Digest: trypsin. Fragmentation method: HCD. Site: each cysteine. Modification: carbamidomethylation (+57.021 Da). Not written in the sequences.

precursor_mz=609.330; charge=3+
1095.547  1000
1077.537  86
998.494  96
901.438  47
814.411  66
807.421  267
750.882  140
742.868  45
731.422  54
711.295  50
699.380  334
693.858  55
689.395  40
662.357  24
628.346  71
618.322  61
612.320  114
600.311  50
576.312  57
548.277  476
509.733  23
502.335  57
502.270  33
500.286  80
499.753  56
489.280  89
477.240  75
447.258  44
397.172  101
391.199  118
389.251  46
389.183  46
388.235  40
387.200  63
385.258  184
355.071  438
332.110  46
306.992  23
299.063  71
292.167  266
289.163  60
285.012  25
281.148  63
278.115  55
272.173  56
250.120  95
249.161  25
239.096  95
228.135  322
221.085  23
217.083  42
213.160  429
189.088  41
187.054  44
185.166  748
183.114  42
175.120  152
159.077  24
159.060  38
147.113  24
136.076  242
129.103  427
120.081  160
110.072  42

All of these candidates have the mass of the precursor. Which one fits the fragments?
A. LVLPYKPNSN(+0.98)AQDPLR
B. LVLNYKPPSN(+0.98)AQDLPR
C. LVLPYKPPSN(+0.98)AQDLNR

B. Matching b and y ions: 10 for A, 17 for B and 5 for C.

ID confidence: probable, 90%
Assignments: y10 1095.547, a2 185.166, y10 2+ 548.277, b2 213.160, y6 699.380, int(LN) 228.135, y14 2+ 807.421, int(YK) 292.167, immonium Y 136.076, y3 385.258, y1 175.120, y13 2+ 750.882, int(LNY) 391.199, y11 2+ 612.320, int(PPSN(+0.98)) 397.172, y9 998.494, int(NY-CO) 250.120, y10-H2O 1077.537, y4 500.286, y5 628.346, y7 814.411, y9 2+ 499.753, y2 272.173, int(NY) 278.115, y12 2+ 693.858, y8 901.438